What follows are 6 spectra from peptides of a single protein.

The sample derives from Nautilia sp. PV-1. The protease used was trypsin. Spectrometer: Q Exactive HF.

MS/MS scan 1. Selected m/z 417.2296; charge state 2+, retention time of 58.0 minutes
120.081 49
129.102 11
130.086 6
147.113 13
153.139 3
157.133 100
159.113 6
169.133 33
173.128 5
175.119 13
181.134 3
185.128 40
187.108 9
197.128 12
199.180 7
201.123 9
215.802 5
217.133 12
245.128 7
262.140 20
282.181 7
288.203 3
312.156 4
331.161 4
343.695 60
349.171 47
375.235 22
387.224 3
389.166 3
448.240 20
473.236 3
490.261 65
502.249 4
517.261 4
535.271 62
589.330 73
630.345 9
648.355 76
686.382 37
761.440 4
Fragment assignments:
| m/z | ion |
|---|---|
| 175.119 | y1 |
| 375.235 | y3 |
| 490.261 | y4 |
| 589.330 | y5 |
| 686.382 | y6 |
| 343.695 | y6^2 |
| 245.128 | b2 |
| 473.236 | y4-17 |
| 217.133 | a2 |
| 312.156 | PVD internal |
| 120.081 | Imm-F |
Peptide: FPVDTVR (prob. 98%)
Probable co-eluting peptide: ALLSVSDK [z=2] - y1 147.113, b2 185.128, y2 262.140, y3 349.171, y4 448.240, y5 535.271, y6 648.355, y7 761.440

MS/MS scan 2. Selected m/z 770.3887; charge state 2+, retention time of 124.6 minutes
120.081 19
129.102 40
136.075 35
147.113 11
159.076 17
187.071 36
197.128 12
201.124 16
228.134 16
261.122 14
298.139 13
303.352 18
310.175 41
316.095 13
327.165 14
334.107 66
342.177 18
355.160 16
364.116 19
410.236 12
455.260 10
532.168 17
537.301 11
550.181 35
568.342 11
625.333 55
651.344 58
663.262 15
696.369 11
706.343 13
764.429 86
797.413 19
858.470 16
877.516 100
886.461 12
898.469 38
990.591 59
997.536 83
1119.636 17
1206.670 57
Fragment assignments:
| m/z | ion |
|---|---|
| 147.113 | y1 |
| 310.175 | y2 |
| 537.301 | y4 |
| 651.344 | y5 |
| 764.429 | y6 |
| 877.516 | y7 |
| 990.591 | y8 |
| 1119.636 | y9 |
| 1206.670 | y10 |
| 187.071 | b2 |
| 334.107 | b3 |
| 550.181 | b5 |
| 663.262 | b6 |
| 129.102 | y1-18 |
| 316.095 | b3-18 |
| 532.168 | b5-18 |
| 159.076 | a2 |
| 342.177 | LNN internal |
| 364.116 | M[Oxidation]SE internal |
| 455.260 | ILNN internal |
| 136.075 | Imm-Y |
Peptide: DAM[Oxidation]SEIILNNLYK (prob. 99%)
Probable co-eluting peptide: AGVDSIVTTAPYFAK [z=2] - b3 228.134, y5 625.333, y6 696.369, y7 797.413, y8 898.469, y9 997.536

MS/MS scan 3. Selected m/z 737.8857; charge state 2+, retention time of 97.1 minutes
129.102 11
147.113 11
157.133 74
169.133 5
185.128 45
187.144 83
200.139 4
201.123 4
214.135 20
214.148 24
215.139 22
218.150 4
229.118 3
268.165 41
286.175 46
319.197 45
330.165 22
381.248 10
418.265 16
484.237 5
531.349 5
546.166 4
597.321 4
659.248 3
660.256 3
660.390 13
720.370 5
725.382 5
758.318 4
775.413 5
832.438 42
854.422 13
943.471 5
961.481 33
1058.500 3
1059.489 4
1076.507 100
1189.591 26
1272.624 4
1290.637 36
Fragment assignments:
| m/z | ion |
|---|---|
| 147.113 | y1 |
| 218.150 | y2 |
| 319.197 | y3 |
| 418.265 | y4 |
| 531.349 | y5 |
| 660.390 | y6 |
| 775.413 | y7 |
| 832.438 | y8 |
| 961.481 | y9 |
| 1076.507 | y10 |
| 1189.591 | y11 |
| 1290.637 | y12 |
| 185.128 | b2 |
| 286.175 | b3 |
| 129.102 | y1-18 |
| 200.139 | y2-18 |
| 201.123 | y2-17 |
| 943.471 | y9-18 |
| 1058.500 | y10-18 |
| 1059.489 | y10-17 |
| 1272.624 | y12-18 |
| 268.165 | b3-18 |
| 381.248 | b4-18 |
| 157.133 | a2 |
| 187.144 | IT-28 internal |
| 215.139 | IT internal |
| 229.118 | ID internal |
| 330.165 | TID internal |
Peptide: AITIDEGDELVTAK (prob. 99%)

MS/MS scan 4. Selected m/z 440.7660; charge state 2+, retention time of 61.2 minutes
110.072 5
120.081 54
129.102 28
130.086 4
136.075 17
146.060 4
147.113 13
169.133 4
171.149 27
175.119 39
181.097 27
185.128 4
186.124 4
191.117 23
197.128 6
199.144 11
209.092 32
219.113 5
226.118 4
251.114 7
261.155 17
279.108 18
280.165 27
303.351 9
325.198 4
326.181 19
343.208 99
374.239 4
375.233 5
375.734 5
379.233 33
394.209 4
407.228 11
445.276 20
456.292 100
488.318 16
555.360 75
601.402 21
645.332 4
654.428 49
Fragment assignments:
| m/z | ion |
|---|---|
| 175.119 | y1 |
| 343.208 | y3 |
| 456.292 | y4 |
| 555.360 | y5 |
| 654.428 | y6 |
| 325.198 | y3-18 |
| 326.181 | y3-17 |
| 209.092 | b2-18 |
| 407.228 | b4-18 |
| 169.133 | PV-28 internal |
| 171.149 | VV-28 internal |
| 197.128 | PV internal |
| 199.144 | VV internal |
Peptide: EPVVLPAR (prob. 99%)

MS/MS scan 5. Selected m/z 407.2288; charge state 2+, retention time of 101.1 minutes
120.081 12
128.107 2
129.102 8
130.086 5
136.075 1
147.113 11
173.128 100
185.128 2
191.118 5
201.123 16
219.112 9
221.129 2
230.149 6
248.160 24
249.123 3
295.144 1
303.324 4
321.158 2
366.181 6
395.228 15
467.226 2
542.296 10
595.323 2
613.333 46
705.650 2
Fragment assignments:
| m/z | ion |
|---|---|
| 147.113 | y1 |
| 248.160 | y2 |
| 395.228 | y3 |
| 542.296 | y4 |
| 613.333 | y5 |
| 201.123 | b2 |
| 129.102 | y1-18 |
| 130.086 | y1-17 |
| 230.149 | y2-18 |
| 595.323 | y5-18 |
| 173.128 | a2 |
| 185.128 | LA internal |
| 191.118 | AF-28 internal |
| 219.112 | AF internal |
| 221.129 | FT-28 internal |
| 249.123 | FT internal |
| 295.144 | FF internal |
| 366.181 | AFF internal |
| 467.226 | AFFT internal |
| 120.081 | Imm-F |
Peptide: SLAFFTK (prob. 99%)

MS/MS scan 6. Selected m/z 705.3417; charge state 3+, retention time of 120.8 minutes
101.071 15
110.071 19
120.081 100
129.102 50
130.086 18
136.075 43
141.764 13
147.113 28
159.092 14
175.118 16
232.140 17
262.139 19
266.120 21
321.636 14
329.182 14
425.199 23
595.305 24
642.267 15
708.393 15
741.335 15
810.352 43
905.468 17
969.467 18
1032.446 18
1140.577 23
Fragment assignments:
| m/z | ion |
|---|---|
| 147.113 | y1 |
| 262.139 | y2 |
| 425.199 | y3 |
| 595.305 | y5 |
| 708.393 | y6 |
| 969.467 | y8 |
| 642.267 | b5 |
| 321.636 | b5^2 |
| 741.335 | b6 |
| 1032.446 | b9 |
| 129.102 | y1-18 |
| 130.086 | y1-17 |
| 905.468 | y8-64 |
| 810.352 | b7-18 |
| 101.071 | Imm-Q |
| 110.071 | Imm-H |
| 120.081 | Imm-F |
| 136.075 | Imm-Y |
Peptide: HTQM[Oxidation]QVSFGINM[Oxidation]LGIYDK (prob. 99%)

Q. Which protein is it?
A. DNA gyrase subunit A (gyrA, B9L8W8, Nautilia profundicola).

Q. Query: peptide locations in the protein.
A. EPVVLPAR (150-157), DAMSEIILNNLYK (303-315), HTQMQVSFGINMLGIYDK (316-333), SLAFFTK (604-610), AITIDEGDELVTAK (632-645), FPVDTVR (666-672).

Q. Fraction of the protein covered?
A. Coverage: 67 of 816 residues, 8%.